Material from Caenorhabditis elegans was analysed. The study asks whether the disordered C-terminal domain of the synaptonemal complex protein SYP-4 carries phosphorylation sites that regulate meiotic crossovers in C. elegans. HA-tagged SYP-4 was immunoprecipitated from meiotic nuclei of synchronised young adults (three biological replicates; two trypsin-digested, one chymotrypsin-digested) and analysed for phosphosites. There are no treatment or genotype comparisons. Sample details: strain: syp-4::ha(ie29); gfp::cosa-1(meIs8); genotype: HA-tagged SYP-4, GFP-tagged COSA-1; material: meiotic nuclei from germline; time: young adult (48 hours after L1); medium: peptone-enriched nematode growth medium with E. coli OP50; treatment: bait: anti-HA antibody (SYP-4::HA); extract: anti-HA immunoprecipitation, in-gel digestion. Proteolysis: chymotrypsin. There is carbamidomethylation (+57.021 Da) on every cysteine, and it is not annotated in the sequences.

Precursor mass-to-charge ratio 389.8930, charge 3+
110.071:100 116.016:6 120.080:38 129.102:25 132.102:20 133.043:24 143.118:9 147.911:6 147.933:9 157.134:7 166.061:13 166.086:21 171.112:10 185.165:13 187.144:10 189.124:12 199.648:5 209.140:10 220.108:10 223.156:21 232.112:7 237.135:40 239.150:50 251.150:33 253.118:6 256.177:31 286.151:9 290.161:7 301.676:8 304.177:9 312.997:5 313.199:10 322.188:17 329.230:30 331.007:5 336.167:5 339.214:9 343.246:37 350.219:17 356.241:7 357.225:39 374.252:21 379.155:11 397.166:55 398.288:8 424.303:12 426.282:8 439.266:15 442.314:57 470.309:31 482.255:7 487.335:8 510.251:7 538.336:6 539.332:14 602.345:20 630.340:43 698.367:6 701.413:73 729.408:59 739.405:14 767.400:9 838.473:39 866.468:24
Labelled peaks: imm(H) at 110.07, a_6 at 701.41, b_6 at 729.41, a_4 at 442.31, internal CVH at 397.17, b_2-NH3 at 239.15, b_5 at 630.34, a_7 at 838.47, b_3 at 357.23, b_2-NH3²⁺ at 120.08, b_4 at 470.31, b_2 at 256.18, a_3 at 329.23, b_7 at 866.47, imm(C(cam)) at 133.04, a_5 at 602.35, y_1 at 132.10, internal VHL at 350.22, y_4 at 439.27, y_2 at 189.12, y_2-H2O at 171.11, b_3-H2O at 339.21, internal ICVH at 510.25, y_5 at 538.34, y_6 at 698.37
Peptide candidates:
* VRTICVHLGL 0.99
Modified residues: only the fixed ones
Calculated monoisotopic mass: 1166.6594 Da
Share of listed intensity explained: 63%
Backbone bonds with an ion: 8 of 9
Source protein: Putative H/ACA ribonucleoprotein complex subunit 4 (dkc-1, O17919)
Position in protein: 214-223
Organism: Caenorhabditis elegans